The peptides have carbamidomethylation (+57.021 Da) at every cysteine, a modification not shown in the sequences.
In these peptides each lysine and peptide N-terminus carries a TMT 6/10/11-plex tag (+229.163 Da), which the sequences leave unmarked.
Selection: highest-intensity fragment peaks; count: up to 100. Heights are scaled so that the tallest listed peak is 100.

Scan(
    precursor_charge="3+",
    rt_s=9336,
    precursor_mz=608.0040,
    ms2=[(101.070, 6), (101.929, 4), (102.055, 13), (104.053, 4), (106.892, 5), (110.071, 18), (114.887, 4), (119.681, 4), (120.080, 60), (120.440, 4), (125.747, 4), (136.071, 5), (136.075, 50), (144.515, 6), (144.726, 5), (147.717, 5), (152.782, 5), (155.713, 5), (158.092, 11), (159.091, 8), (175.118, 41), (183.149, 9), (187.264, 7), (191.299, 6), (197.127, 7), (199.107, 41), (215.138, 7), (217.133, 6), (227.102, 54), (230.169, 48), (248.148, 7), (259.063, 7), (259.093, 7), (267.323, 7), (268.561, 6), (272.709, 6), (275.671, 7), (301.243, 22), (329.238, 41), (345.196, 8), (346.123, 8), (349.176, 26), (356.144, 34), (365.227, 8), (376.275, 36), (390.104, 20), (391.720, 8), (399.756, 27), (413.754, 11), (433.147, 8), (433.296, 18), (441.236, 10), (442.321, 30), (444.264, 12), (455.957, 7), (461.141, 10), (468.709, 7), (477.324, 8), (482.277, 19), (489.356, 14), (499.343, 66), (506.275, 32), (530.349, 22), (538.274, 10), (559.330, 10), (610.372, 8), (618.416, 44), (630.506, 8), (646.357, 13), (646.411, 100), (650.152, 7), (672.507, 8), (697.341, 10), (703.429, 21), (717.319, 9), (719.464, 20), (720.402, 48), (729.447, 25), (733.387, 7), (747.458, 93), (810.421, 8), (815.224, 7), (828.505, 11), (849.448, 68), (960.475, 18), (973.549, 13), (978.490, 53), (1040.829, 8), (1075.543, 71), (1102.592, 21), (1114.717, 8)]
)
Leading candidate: VLGFTPEEITSMLR
How sure: 99%
Modifications: only the fixed ones; Theoretical neutral mass: 1820.9909 Da; Precursor mass error: -0.4 ppm; Backbone bonds with an ion: 10 of 13; Source protein: Myosin heavy chain 14 (MYH14, A0ABI8A7B1); Observed mass: 1820.990 Da
Interpreted peaks:
175.118: y1
506.275: y4
720.402: y6
849.448: y7
978.490: y8
1075.543: y9
538.274: y9^2+
329.238: b1
442.321: b2
499.343: b3
646.411: b4
747.458: b5
973.549: b7
1102.592: b8
158.092: y1-NH3
960.475: y8-H2O
729.447: b5-H2O
301.243: a1
618.416: a4
719.464: a5
197.127: internal IT-H2O
199.107: internal TP
215.138: internal IT
227.102: internal PE
259.093: internal EE
356.144: internal PEE
102.055: E immonium
104.053: M immonium
120.080: F immonium
230.169: whole tag

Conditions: The biological source of the sample is Felis catus. Sample conditions: material: kidney cortex. The digesting enzyme was trypsin. The instrument in this experiment was Orbitrap Fusion Lumos.